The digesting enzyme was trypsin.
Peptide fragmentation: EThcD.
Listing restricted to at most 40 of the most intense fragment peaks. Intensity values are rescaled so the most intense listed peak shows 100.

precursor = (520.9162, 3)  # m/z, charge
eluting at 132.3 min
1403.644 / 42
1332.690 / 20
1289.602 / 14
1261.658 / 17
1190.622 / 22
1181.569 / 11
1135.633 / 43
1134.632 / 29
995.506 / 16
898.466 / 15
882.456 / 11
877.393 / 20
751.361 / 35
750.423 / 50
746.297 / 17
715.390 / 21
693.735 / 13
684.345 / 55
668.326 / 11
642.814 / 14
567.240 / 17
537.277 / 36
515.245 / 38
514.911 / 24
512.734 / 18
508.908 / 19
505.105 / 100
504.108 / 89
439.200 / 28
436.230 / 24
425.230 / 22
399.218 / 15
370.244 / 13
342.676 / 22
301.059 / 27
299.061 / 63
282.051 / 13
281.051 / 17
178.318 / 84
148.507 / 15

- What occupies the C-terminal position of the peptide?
  Arginine, i.e. R.

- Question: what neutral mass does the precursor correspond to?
  1559.727 Da [(m/z − 1.00728) × 3].

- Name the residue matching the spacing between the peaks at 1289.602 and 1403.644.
  A difference of 114.042 is observed; it matches asparagine (N), residue mass 114.043.

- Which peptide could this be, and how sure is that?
  EFSADDVLFTFNR
ID confidence: 0.99
Alternative assignments: none

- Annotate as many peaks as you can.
  - 342.676: y5++
- 399.218: y6++
- 436.230: y3
- 514.911: precursor-H2O+++
- 515.245: precursor-H2O+++ 13C
- 537.277: y4
- 567.240: c5
- 642.814: y11++
- 668.326: z5
- 684.345: y5
- 746.297: b7-H2O
- 877.393: b8
- 995.506: z8
- 1181.569: z10
- 1289.602: c11
- 1403.644: c12

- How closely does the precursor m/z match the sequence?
  The theoretical value, m/z 520.9158, yields a relative error of +0.7 ppm.

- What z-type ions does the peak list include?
  z5, z8 and z10.